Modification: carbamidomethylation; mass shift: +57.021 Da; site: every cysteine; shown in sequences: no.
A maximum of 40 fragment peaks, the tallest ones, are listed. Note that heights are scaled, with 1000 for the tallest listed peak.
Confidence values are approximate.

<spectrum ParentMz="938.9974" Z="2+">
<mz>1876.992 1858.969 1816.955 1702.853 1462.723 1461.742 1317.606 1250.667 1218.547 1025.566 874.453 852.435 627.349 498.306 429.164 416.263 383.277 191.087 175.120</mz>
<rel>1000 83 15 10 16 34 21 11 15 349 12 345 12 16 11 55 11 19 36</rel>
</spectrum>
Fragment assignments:
ion	m/z
y1 +R	175.120
y3 +LQ	416.263
y7	852.435
b3 +LLR	383.277
b4 +D	498.306
b5 +E	627.349
b9	1025.566
b13	1461.742
precursor	1876.992
Peptide: LLRDELGLDPSHDLQR
Match confidence: 0.90
Alternative assignments: n/a
Modified residues: none
Molecular formula: C80H133N25O27
Calculated mass: 1875.9803 Da
Mass error: -0.0 ppm
Share of listed intensity explained: 90%
Backbone bonds with an ion: 6 of 15
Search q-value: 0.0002
Protein match: OtcR (otcR, A0A0C5CMX1)
Protein positions: 226-241
Order not fixed by the main ion series: L1-R3, L6-D9, P10-D13, L14-Q15

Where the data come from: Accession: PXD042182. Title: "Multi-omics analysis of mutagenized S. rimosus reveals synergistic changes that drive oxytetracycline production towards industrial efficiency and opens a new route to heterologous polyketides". Species of origin: Streptomyces rimosus subsp. rimosus. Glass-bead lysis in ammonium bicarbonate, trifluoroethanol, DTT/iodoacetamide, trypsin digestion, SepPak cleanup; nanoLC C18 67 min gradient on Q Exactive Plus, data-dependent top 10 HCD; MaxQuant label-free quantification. The sample: material: cells. Protease: trypsin. Processing: isotope clusters collapsed and converted to charge 1; other peaks left as measured.